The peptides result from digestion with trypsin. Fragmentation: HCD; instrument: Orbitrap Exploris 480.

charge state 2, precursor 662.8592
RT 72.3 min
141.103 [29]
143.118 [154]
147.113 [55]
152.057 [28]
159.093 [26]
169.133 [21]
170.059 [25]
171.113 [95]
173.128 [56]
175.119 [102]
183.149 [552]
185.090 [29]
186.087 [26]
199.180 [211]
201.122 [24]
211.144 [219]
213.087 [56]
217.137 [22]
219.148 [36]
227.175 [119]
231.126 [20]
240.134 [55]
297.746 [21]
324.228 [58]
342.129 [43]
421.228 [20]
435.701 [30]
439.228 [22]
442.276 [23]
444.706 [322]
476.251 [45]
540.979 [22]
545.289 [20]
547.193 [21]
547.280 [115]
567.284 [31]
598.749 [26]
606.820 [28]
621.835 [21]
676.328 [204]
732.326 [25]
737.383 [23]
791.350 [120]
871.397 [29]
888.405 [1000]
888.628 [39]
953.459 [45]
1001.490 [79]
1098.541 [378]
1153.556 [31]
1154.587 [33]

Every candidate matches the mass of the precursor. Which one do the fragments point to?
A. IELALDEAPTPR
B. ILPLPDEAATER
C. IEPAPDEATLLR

ILPLPDEAATER, listed as B. The counts of b and y ions that match are 1 for A, 11 for B and 1 for C.

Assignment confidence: confident
Explained peaks:
mz,ion
175.119,y1
183.149,int LP-CO
185.090,int PD-CO
199.180,a2
211.144,int LP
213.087,int PD
227.175,b2
324.228,b3
342.129,int PDE
435.701,y8-H2O^2
444.706,y8^2
476.251,y4
547.280,y5
676.328,y6
791.350,y7
888.405,y8
1001.490,y9
1098.541,y10